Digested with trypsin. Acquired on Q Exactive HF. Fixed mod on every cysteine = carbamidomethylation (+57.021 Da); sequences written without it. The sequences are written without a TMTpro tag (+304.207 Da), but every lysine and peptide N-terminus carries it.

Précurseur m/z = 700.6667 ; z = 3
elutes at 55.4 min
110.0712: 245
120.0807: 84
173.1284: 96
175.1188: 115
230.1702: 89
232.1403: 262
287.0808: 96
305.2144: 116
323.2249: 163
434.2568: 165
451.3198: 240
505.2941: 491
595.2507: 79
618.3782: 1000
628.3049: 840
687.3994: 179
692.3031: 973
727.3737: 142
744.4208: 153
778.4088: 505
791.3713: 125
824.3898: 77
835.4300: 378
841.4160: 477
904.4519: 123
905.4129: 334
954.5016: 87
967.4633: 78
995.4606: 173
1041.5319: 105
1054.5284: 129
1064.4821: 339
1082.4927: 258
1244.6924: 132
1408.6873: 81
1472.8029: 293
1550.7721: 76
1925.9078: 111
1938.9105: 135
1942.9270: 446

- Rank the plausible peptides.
  * EALCGCSINVPTM[Oxidation]DGR - confident, 99%

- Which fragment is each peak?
  175.1188	y1
232.1403	y2
595.2507	y5
692.3031	y6
791.3713	y7
905.4129	y8
434.2568	b1
505.2941	b2
618.3782	b3
778.4088	b4
835.4300	b5
995.4606	b6
1082.4927	b7
1408.6873	b10
628.3049	y6-CH4SO
727.3737	y7-CH4SO
841.4160	y8-CH4SO
954.5016	y9-CH4SO
1041.5319	y10-CH4SO
1064.4821	b7-H2O
967.4633	a6
305.2144	intact tag

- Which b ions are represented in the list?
  b1, b2, b3, b4, b5, b6, b7 and b10.

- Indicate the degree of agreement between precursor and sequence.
  Taking 700.6663 as the calculated m/z, the error equals +0.6 ppm.

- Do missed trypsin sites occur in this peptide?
  Zero missed sites.

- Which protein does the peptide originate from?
  DnaJ (Hsp40) homolog, subfamily B, member 4 (Dnajb4, A0A9K3Y755), residues 260 to 275.